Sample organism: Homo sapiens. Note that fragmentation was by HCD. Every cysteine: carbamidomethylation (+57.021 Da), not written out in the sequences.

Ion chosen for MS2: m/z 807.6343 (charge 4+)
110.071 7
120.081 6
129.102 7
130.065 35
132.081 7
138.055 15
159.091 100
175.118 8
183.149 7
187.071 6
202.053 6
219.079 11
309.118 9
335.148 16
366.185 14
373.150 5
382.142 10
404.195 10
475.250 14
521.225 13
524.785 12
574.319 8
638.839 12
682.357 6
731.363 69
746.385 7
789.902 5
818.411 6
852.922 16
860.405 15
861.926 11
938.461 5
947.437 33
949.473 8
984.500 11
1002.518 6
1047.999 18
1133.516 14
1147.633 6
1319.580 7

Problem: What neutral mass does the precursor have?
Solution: 3226.508 Da, found by subtracting 1.00728 from the m/z and multiplying the difference by 4.

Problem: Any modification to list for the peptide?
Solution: The answer is no.

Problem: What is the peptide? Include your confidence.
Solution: RGNVLGNTHVVESQSGSWGEWSEPLWCR (99%)

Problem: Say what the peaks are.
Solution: 159.091 imm. W, 731.363 y5, 947.437 y7, 1047.999 b20^2+, 335.148 y2, 852.922 b17-H2O^2+, 860.405 y6, 1133.516 y8, 475.250 b9^2+, 366.185 y5^2+, 521.225 y3, 524.785 b10^2+, 638.839 b12^2+, 861.926 b17^2+, 175.118 y1, 574.319 b11^2+, 110.071 imm. H, 1319.580 y10, 746.385 b14^2+, 818.411 b16^2+, 1147.633 b11, 187.071 internal GE, 682.357 b13^2+, 789.902 b15^2+, 373.150 internal WGE

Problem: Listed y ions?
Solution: y1, y2, y3, y5, y6, y7, y8 and y10.

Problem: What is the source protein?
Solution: Vitelline membrane outer layer protein 1 homolog (VMO1, Q7Z5L0), residues 88 to 115.